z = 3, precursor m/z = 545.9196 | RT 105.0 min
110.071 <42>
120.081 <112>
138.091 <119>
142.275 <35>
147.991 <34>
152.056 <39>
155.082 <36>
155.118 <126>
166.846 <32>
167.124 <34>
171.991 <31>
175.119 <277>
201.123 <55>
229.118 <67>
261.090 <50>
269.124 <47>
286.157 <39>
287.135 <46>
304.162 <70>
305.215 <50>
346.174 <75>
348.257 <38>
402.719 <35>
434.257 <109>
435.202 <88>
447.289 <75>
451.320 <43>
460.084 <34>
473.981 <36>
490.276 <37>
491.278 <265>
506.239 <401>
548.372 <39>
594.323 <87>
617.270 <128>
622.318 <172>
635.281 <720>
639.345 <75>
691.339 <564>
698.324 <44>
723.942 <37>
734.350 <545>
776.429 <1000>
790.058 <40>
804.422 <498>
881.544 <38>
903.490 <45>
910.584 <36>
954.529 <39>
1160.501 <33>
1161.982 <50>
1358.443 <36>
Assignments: 175.119 is y(1), 304.162 is y(2), 435.202 is y(3), 506.239 is y(4), 635.281 is y(5), 734.350 is y(6), 434.257 is b(1), 491.278 is b(2), 622.318 is b(3), 287.135 is y(2)-17, 617.270 is y(5)-18, 691.339 is b(4)-98, 804.422 is b(5)-98, 903.490 is b(6)-98, 594.323 is a(3), 201.123 is int VE-28, 229.118 is int VE, 261.090 is int ME, 305.215 is whole tag
Best match: [TMTpro]-EGMS[Phospho]IVEAMER
How sure: 0.99
Mods: a TMTpro tag on the N-terminus and phosphorylation on S4 | Theoretical neutral mass: 1634.7370 Da | Mass error: -0.0 ppm | Share of listed intensity explained: 62% | Measured neutral mass: 1634.737 Da | Residues whose order the peaks leave open: S4-I5

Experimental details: The material is from Rattus norvegicus. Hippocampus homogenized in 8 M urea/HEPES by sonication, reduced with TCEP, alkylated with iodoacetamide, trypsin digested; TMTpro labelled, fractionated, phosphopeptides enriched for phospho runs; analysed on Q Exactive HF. The sample: material: hippocampus; time: young adult (8 weeks old at start); extract: phosphopeptide enrichment; tmt mix: ethanol gavage and water gavage rats; fraction: 10. The peptides come from proteins digested with trypsin. The instrument was Q Exactive HF.